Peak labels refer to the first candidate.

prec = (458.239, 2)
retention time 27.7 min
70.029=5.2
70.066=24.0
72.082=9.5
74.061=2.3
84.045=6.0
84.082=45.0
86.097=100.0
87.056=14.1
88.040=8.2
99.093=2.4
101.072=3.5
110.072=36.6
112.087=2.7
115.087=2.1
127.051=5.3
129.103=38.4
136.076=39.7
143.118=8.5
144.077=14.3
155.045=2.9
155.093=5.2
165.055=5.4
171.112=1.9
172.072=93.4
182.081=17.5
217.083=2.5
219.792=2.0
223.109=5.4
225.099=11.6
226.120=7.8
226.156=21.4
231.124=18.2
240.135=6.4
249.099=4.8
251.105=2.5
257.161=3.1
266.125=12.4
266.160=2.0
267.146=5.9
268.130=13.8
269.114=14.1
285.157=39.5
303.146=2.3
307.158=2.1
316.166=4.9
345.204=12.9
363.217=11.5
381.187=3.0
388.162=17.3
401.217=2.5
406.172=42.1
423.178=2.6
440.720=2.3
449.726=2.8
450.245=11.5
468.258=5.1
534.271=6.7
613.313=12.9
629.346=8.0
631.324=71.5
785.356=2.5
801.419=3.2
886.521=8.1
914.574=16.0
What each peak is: 182.081 [y1]; 269.114 [y2]; 406.172 [y3]; 534.271 [y4]; 631.324 [y5]; 316.166 [y5²⁺]; 801.419 [y7]; 401.217 [y7²⁺]; 172.072 [b2]; 285.157 [b3]; 251.105 [y2-H2O]; 388.162 [y3-H2O]; 613.313 [y5-H2O]; 307.158 [y5-H2O²⁺]; 155.045 [b2-NH3]; 267.146 [b3-H2O]; 268.130 [b3-NH3]; 629.346 [b6-H2O]; 87.056 [a1]; 144.077 [a2]; 257.161 [a3]; 449.726 [prec-NH3²⁺]; 143.118 [int. GL-CO]; 171.112 [int. GL]; 225.099 [int. HS]; 226.156 [int. PK]; 266.160 [int. KH]; 363.217 [int. PKH]; 450.245 [int. PKHS]; 70.066 [immonium P]; 84.082 [immonium K-NH3]; 86.097 [immonium L/I]; 110.072 [immonium H]; 136.076 [immonium Y]
Peptide candidates:
* NGLPKHSY - confident
PTMs: none | Explained intensity: 77% | Backbone bonds with an ion: 7 of 7 | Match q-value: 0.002 | Protein match: Sarcoplasmic/endoplasmic reticulum calcium ATPase regulator ARLN (ARLN, Q8WVX3) | Location: 37-44 | Taxon: Homo sapiens | Residues the ladder does not order: none

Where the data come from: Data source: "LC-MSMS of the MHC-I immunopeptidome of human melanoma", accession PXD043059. The biological source of the sample is Homo sapiens. Conditions of this sample: extract: MHC class I immunoprecipitated peptides. Prep note: protease digestion skipped. Analysis was carried out on orbitrap.